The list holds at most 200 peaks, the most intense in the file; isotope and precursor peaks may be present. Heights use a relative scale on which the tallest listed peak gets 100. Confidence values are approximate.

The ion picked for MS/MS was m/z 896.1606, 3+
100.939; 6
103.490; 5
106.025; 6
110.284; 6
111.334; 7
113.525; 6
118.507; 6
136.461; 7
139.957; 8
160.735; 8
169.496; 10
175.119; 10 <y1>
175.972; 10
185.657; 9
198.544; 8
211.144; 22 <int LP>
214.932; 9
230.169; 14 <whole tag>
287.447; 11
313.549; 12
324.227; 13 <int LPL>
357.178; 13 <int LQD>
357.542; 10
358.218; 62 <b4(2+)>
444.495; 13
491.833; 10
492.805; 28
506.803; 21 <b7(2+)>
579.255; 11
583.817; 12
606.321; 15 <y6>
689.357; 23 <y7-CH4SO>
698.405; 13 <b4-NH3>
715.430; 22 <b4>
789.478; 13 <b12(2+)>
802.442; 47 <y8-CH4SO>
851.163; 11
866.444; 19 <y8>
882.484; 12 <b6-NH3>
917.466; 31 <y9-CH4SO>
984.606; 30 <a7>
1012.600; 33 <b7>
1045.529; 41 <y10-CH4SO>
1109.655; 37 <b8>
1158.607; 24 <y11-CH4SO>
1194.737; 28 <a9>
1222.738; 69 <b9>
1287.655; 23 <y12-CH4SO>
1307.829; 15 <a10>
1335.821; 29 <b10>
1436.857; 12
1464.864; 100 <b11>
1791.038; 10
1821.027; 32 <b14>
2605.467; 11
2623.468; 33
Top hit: [TMT6plex]-TLRDPSLPLLELQDIM[Oxidation]TSVSGR (fairly confident, 90%)
Mods: a TMT 6/10/11-plex tag on the N-terminus and oxidation on M16
Chemical formula: C113[13C]4H201N30[15N]O38S
Calculated monoisotopic mass: 2685.4574 Da
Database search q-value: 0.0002
Protein's organism: Canis lupus
Order taken from the database: T1-D4, P5-L7, Q13-D14, I15-M16, T17-G21

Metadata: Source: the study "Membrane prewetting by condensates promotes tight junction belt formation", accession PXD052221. This one is from Canis lupus familiaris. Experimental condition: strain: MDCK-II. Proteolysis: trypsin. Source instrument: Orbitrap Fusion Lumos.